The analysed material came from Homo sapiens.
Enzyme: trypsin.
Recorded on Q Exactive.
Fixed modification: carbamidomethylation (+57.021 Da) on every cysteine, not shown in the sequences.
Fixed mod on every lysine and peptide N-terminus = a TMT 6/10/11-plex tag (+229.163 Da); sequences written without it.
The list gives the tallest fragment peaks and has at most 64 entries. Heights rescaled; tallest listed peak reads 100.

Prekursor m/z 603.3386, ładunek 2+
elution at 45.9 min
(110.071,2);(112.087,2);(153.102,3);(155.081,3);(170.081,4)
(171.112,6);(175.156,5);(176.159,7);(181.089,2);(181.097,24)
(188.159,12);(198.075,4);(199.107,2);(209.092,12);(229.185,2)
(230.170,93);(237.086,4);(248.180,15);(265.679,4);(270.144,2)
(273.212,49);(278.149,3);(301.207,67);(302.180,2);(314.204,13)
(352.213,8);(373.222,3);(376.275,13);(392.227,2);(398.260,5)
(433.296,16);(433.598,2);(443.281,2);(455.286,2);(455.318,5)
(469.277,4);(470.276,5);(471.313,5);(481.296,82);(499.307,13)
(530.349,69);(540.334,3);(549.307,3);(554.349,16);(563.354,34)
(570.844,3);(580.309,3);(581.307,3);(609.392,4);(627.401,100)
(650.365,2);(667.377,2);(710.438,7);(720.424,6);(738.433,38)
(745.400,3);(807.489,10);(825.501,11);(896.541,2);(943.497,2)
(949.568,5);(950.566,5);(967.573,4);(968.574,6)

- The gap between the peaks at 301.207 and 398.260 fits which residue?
  Between the peaks lies a gap of 97.053, matching proline (P), for which the residue mass is 97.053.

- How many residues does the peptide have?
  The peptide is 7 residues long.

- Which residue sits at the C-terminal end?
  K (lysine).

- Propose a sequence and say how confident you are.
  APT(+79.97)PPGK
Confidence: near certain, 99%
Competing matches: n/a

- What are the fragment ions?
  [(155.081, "int. PG"), (230.170, "tag ion"), (273.212, "a1"), (301.207, "b1"), (314.204, "y4^2"), (376.275, "y1"), (398.260, "b2"), (433.296, "y2"), (481.296, "b3-H3PO4"), (530.349, "y3"), (554.349, "prec-H3PO4^2"), (609.392, "y4-H2O"), (627.401, "y4"), (710.438, "y5-H3PO4"), (807.489, "y6-H3PO4")]

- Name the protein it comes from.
  Doublesex- and mab-3-related transcription factor C2 (DMRTC2, Q8IXT2), residues 143 to 149; number of other genes with the same peptide: 2.

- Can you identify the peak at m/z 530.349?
  The peak at m/z 530.349 comes from y3, that is, the last 3 residues (PGK), charge 1+.

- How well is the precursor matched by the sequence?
  The calculated m/z is 603.3384, so the error is +0.3 ppm.

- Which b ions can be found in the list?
  b1 and b2.